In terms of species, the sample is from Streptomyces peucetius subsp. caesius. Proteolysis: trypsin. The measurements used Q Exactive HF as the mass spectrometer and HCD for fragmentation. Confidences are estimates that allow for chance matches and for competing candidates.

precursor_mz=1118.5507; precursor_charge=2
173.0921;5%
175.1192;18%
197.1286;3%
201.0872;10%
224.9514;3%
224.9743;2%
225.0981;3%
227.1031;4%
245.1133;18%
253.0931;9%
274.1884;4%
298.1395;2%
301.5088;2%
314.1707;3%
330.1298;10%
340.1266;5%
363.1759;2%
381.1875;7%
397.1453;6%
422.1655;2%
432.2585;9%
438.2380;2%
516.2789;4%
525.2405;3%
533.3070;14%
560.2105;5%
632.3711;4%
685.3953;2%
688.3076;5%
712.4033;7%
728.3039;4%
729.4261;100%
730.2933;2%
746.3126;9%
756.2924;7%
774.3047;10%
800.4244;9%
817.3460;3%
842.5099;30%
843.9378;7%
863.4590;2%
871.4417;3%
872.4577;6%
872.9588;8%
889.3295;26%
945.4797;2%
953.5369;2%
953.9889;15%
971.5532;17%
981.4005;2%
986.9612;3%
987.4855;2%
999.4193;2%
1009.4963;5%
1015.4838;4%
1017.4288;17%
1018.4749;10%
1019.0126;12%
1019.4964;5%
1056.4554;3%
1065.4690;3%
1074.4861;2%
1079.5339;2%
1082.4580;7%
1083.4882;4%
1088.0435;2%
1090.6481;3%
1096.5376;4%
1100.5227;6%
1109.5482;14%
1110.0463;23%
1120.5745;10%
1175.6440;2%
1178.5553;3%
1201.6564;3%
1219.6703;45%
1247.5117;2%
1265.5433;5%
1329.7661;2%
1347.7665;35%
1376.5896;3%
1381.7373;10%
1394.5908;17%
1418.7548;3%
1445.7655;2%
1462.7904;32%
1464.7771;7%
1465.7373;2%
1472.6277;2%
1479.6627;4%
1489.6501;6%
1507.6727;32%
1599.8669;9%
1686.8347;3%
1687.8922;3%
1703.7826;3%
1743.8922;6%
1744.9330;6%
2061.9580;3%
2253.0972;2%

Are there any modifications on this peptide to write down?
No, there is none to report.

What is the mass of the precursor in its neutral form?
Take the m/z, subtract 1.00728, multiply what remains by 2, and you get 2235.087 Da.

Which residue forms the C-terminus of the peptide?
The residue is arginine (R).

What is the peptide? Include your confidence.
AEEYGSHDKTFEIPVTGTVR, very strong, 99%

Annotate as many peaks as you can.
175.1192  y1
274.1884  y2
432.2585  y4
533.3070  y5
632.3711  y6
729.4261  y7
842.5099  y8
971.5532  y9
1219.6703  y11
1347.7665  y12
1462.7904  y13
1599.8669  y14
800.4244  y14 2+
843.9378  y15 2+
1743.8922  y16
872.4577  y16 2+
953.9889  y17 2+
201.0872  b2
330.1298  b3
774.3047  b7
889.3295  b8
1017.4288  b9
1265.5433  b11
1394.5908  b12
1507.6727  b13
1703.7826  b15
2061.9580  b19
516.2789  y5-NH3
712.4033  y7-NH3
953.5369  y9-H2O
1201.6564  y11-H2O
1329.7661  y12-H2O
1445.7655  y13-NH3
863.4590  y16-H2O 2+
945.4797  y17-NH3 2+
1009.4963  y18-H2O 2+
756.2924  b7-H2O
999.4193  b9-H2O
1376.5896  b12-H2O
1489.6501  b13-H2O
173.0921  a2
746.3126  a7
1109.5482  p-H2O 2+
1110.0463  p-NH3 2+
197.1286  int. PV
225.0981  int. SH
253.0931  int. HD
340.1266  int. SHD
381.1875  int. HDK
397.1453  int. GSHD
872.9588  y16 2+ isotope